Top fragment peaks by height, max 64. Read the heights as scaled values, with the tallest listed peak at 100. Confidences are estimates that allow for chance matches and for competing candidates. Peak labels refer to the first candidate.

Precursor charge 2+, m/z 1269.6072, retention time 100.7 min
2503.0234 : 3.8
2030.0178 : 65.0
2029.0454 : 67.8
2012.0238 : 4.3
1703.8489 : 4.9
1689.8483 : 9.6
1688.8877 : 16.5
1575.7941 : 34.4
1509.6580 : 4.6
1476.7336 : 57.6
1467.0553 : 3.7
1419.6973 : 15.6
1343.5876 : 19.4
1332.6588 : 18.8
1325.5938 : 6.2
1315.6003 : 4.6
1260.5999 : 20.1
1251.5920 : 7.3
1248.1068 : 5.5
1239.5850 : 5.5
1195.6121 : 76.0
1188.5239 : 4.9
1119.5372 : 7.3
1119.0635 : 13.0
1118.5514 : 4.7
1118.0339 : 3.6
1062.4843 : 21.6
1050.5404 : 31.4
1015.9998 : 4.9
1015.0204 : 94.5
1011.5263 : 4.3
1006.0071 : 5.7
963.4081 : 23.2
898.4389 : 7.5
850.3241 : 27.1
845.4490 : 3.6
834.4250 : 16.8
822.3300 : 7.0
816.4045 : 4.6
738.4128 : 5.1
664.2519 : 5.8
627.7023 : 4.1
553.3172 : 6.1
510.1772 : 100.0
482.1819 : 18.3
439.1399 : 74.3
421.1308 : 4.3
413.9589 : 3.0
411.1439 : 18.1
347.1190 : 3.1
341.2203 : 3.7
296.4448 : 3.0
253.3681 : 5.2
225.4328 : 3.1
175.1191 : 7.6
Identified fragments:
y1	175.1191
y6	738.4128
y7	898.4389
y8	1011.5263
y10	1195.6121
y11	1332.6588
y12	1419.6973
y13	1476.7336
y14	1575.7941
y15	1688.8877
y18	2029.0454
y18^2	1015.0204
y19^2	1050.5404
y20^2	1119.0635
b4	439.1399
b5	510.1772
b7	664.2519
b8	850.3241
b9	963.4081
b10	1062.4843
b13	1343.5876
y18-NH3	2012.0238
y18-H2O^2	1006.0071
b4-H2O	421.1308
b12-H2O	1188.5239
b13-H2O	1325.5938
b15-H2O	1509.6580
a4	411.1439
a5	482.1819
a8	822.3300
a13	1315.6003
precursor-H2O^2	1260.5999
int PGWIV	553.3172
Best match: C(+39.99)GTHAPGWIVGSHPSLC(+57.02)YSLVTR [likely]
Measured neutral mass: 2537.200 Da

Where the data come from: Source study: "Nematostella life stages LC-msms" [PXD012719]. Sample organism: Nematostella vectensis. Enzymatic digestion was performed using trypsin. Instrument used: Q Exactive. Fragmentation used: HCD.